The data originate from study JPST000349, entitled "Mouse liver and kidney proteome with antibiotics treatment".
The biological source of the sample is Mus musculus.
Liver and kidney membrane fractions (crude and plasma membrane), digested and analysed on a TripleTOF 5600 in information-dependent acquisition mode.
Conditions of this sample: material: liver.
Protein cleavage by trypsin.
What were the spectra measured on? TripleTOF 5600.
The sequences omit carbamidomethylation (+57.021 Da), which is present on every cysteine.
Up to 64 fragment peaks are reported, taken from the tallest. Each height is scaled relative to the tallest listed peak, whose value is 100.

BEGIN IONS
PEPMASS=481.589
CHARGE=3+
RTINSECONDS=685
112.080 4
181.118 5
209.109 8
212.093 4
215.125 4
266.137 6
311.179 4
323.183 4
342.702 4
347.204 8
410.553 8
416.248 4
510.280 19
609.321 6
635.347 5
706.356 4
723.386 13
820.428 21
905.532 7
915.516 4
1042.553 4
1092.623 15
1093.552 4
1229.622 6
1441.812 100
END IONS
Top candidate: AAAHGSKPNVYATR, good
Modified residues: none | Elemental formula: C62H99N21O19 | Monoisotopic mass: 1441.7426 Da | Matched intensity: 22% | Cleavages seen: 4 of 13 | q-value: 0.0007 | Source protein: Protein-glutamine gamma-glutamyltransferase K (Tgm1, Q9JLF6) | Location: 559-572 | Taxon: Mus musculus | Measured neutral mass: 1441.745 Da | Residues the ladder does not order: H4-K7, N9-Y11, A12-R14
Fragment annotation:
  347.204 y3
  410.553 y11^3
  706.356 y6-NH3
  723.386 y6
  820.428 y7
  1229.622 y11